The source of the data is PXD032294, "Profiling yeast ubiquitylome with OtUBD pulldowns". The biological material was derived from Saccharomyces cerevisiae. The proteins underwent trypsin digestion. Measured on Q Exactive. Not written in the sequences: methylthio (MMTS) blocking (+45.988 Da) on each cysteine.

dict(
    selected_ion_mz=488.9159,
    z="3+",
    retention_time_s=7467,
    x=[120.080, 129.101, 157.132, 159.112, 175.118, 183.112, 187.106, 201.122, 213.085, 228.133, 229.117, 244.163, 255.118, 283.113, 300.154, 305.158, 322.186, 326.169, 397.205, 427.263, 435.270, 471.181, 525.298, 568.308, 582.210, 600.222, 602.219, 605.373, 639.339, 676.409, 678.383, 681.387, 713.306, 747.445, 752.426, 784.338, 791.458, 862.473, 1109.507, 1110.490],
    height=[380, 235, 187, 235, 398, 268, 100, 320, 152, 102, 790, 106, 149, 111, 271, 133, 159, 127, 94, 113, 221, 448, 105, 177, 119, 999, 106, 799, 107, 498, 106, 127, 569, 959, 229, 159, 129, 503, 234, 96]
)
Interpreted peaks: 175.118 (y1 +R) | 322.186 (y2 +F) | 471.181 (y3 +C) | 600.222 (y4 +E) | 713.306 (y5 +I) | 784.338 (y6 +A) | 1109.507 (y9 +PDI) | 228.133 (b2 +LN) | 568.308 (b5 +KPD) | 681.387 (b6 +I) | 752.426 (b7 +A) | 305.158 (y2-NH3) | 582.210 (y4-H2O) | 435.270 (b4-H2O) | 213.085 (internal PD) | 326.169 (internal PDI) | 397.205 (internal PDIA) | 120.080 (imm. F)
Rank 1: LNKPDIAIECFR [0.99]
Molecular formula: C64H105N17O18S2; Calculated mass: 1463.7265 Da; Explained intensity: 43%; Backbone bonds with an ion: 9 of 11; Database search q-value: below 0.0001; Organism: Saccharomyces cerevisiae; Order not fixed by the main ion series: L1-N2, P4-D5
Probable co-eluting peptide: LDAAGILFR (2+, m/z 488.28): 229.117 (b2) | 300.154 (b3) | 605.373 (y5) | 676.409 (y6) | 747.445 (y7) | 862.473 (y8)